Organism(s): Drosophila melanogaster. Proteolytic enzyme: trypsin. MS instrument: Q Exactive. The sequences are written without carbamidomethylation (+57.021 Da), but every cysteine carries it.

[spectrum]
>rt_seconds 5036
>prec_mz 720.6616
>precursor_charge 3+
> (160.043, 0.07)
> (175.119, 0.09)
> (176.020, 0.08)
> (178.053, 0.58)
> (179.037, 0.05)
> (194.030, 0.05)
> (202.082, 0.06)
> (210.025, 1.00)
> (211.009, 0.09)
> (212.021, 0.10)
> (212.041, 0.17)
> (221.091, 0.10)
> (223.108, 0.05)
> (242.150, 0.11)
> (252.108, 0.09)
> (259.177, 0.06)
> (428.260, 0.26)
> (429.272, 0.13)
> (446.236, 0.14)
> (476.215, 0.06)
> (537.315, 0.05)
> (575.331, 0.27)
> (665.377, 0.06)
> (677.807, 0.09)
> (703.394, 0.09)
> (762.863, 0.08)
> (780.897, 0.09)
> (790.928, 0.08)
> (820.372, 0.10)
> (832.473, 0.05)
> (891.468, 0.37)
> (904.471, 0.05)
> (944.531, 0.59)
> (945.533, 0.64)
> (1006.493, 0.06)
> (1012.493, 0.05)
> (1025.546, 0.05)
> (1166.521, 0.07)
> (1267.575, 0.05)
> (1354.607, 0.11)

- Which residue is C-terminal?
  It is arginine (R).

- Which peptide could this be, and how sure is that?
  YGSNVDGISTCDPEQYAKR
How sure: 99%

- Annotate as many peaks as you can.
  y1 (175.119); b2 (221.091); y7++ (446.236); y4 (537.315); y5 (665.377); y11++ (677.807); y13++ (762.863); y14++ (820.372); y7 (891.468); y8 (1006.493); y9 (1166.521); y10 (1267.575); y11 (1354.607)

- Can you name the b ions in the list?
  b2.

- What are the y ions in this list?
  y1, y4, y5, y7, y8, y9, y10, y11, y13 and y14.